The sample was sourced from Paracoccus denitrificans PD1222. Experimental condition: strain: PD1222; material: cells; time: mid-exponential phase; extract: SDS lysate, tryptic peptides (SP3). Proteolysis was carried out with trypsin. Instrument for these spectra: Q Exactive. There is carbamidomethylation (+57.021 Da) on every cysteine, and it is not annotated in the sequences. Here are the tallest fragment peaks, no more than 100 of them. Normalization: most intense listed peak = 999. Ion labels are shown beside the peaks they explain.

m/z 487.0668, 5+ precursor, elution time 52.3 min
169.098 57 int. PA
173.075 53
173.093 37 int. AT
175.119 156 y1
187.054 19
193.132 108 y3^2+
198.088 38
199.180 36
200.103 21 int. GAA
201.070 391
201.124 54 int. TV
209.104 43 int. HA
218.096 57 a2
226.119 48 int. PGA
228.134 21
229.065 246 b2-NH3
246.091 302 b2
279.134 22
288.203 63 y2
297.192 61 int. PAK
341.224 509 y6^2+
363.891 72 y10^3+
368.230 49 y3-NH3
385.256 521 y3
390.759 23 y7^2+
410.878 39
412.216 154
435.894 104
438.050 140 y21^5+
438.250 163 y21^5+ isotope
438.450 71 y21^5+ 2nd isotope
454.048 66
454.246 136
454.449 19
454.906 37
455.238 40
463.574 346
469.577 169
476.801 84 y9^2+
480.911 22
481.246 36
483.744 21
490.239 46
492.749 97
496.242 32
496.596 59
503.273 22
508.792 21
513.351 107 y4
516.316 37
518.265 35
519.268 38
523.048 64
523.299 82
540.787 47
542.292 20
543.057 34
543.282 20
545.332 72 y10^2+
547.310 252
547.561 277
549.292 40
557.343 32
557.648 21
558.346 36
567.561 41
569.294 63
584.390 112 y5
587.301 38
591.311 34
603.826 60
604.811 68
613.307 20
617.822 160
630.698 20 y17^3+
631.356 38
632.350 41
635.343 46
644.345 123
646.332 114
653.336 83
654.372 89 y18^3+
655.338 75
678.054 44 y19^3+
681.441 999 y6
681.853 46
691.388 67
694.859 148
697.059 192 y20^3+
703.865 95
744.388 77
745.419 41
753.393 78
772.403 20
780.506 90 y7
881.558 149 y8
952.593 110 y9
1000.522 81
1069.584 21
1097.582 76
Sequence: MNPGAAFRPGETIHATVPAKPIR (very high, 99%)
Molecular formula: C108H175N33O29S; Calculated monoisotopic mass: 2430.2954 Da; Precursor mass error: +0.9 ppm; Bond coverage: 15 of 22; Protein: ErfK/YbiS/YcfS/YnhG family protein (Pden_2106, A1B3V4); Location: 194-216; Measured neutral mass: 2430.298 Da; Order not fixed by the main ion series: M1-N2, F7-I13